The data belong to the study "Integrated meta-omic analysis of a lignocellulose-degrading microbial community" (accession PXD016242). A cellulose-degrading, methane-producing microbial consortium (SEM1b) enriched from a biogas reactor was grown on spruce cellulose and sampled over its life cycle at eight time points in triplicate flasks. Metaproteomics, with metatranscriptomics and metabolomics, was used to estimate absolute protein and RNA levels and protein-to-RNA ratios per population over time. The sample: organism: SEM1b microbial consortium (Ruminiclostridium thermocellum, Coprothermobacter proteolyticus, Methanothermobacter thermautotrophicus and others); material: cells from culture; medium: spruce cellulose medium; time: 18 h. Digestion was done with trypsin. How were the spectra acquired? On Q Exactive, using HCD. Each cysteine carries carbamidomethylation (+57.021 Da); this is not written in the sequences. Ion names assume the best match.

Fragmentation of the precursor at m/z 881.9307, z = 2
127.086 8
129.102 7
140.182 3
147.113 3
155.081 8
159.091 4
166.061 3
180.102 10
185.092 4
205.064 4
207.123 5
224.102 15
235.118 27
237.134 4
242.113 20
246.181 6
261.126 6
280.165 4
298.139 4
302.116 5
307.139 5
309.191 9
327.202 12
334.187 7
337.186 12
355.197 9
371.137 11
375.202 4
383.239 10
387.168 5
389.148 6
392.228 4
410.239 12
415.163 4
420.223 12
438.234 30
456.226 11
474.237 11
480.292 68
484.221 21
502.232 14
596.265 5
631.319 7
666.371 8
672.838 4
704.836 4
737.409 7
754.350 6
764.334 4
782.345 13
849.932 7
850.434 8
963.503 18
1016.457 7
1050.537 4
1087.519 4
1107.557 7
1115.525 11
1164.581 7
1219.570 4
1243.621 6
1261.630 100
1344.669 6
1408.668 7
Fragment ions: 127.086 [a2], 129.102 [y1-H2O], 147.113 [y1], 155.081 [b2], 159.091 [imm W], 185.092 [int PS], 207.123 [int PH-CO], 224.102 [b3-H2O], 235.118 [int PH], 237.134 [int HV], 242.113 [b3], 246.181 [y2], 261.126 [int LM(ox)], 298.139 [int PEA], 302.116 [int M(ox)PG], 327.202 [a4], 334.187 [int PHV], 337.186 [b4-H2O], 355.197 [b4], 383.239 [y3], 387.168 [int EAW], 438.234 [b5-CH4SO], 474.237 [a5], 480.292 [y4], 484.221 [b5-H2O], 502.232 [b5], 631.319 [y12^2], 666.371 [y5], 672.838 [y13-CH4SO^2], 704.836 [y13^2], 737.409 [y6], 782.345 [b9-H2O], 849.932 [precursor-CH4SO^2], 850.434 [precursor-CH4SO^2 iso1], 963.503 [y8], 1050.537 [y9], 1107.557 [y10], 1164.581 [y11], 1219.570 [b13-CH4SO], 1243.621 [y12-H2O], 1261.630 [y12], 1344.669 [y13-CH4SO], 1408.668 [y13]
What it could be:
  GPSLM(ox)PGGSPEAWPHVK (high)
Modifications: oxidation on M5; Formula: C79H119N21O23S; Calculated monoisotopic mass: 1761.8508 Da; Precursor error: -2.3 ppm; Backbone bonds with an ion: 14 of 16; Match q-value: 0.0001; Protein: 6-phosphogluconate dehydrogenase, decarboxylating (gnd, L7VV64); Organism: Thermoclostridium stercorarium; Measured neutral mass: 1761.847 Da; Stretches of unproven order: G1-P2, P10-E11